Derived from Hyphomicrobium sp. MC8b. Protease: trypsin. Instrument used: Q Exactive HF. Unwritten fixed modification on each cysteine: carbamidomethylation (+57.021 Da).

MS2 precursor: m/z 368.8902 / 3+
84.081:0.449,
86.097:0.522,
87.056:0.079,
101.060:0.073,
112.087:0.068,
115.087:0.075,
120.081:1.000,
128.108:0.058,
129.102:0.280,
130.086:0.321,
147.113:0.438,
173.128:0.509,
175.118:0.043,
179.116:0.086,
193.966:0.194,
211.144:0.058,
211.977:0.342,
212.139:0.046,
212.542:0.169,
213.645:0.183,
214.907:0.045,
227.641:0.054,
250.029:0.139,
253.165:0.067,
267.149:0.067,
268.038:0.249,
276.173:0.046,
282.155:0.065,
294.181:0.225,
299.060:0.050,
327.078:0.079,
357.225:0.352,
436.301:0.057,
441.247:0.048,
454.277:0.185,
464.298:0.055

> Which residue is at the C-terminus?
It is lysine (K).

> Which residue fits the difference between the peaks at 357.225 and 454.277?
That is a gap of 97.052, so it matches proline (P) (residue mass 97.053).

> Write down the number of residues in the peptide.
9 residues long.

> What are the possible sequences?
SIRPPLFFK
Reliability: 99%

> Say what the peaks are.
147.113 y1; 294.181 y2; 441.247 y3; 357.225 b3; 179.116 b3^2; 454.277 b4; 227.641 b4^2; 276.173 b5^2; 129.102 y1-H2O; 130.086 y1-NH3; 173.128 a2; 211.144 int. PL; 464.298 int. IRPP; 84.081 immonium K-NH3; 86.097 immonium L/I; 112.087 immonium R-NH3; 120.081 immonium F

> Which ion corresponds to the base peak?
The peak at m/z 120.081 comes from immonium F, that is, the immonium ion of phenylalanine.